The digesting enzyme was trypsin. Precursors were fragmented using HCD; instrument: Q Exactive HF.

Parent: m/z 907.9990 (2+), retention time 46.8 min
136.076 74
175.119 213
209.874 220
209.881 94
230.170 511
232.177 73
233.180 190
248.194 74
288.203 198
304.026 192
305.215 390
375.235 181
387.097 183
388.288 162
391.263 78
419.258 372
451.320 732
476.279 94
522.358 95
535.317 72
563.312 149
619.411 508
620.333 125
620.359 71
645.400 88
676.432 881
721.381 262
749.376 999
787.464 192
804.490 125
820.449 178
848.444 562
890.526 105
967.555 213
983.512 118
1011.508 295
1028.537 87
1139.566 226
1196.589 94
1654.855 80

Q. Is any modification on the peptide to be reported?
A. Yes. Present: a TMTpro tag on the N-terminus and a TMTpro tag on K12.

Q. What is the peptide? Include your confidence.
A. (tmtpro)-NGSGEVYQGPAK(tmtpro) 0.99

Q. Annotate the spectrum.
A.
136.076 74 Y immonium
175.119 213 unassigned
209.874 220 unassigned
209.881 94 unassigned
230.170 511 unassigned
232.177 73 unassigned
233.180 190 unassigned
248.194 74 unassigned
288.203 198 unassigned
304.026 192 unassigned
305.215 390 tag ion
375.235 181 unassigned
387.097 183 unassigned
388.288 162 unassigned
391.263 78 a1
419.258 372 b1
451.320 732 y1
476.279 94 b2
522.358 95 y2
535.317 72 a3
563.312 149 b3
619.411 508 y3
620.333 125 b4
620.359 71 unassigned
645.400 88 unassigned
676.432 881 y4
721.381 262 a5
749.376 999 b5
787.464 192 y5-NH3
804.490 125 y5
820.449 178 a6
848.444 562 b6
890.526 105 unassigned
967.555 213 y6
983.512 118 a7
1011.508 295 b7
1028.537 87 unassigned
1139.566 226 b8
1196.589 94 b9
1654.855 80 unassigned

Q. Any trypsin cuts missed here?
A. Missed sites: 0.

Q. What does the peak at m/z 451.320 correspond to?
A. The m/z 451.320 peak is y1, meaning the last residue (K), charge 1+.

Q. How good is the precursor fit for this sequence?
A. With a calculated m/z of 907.9983, the error comes to +0.8 ppm.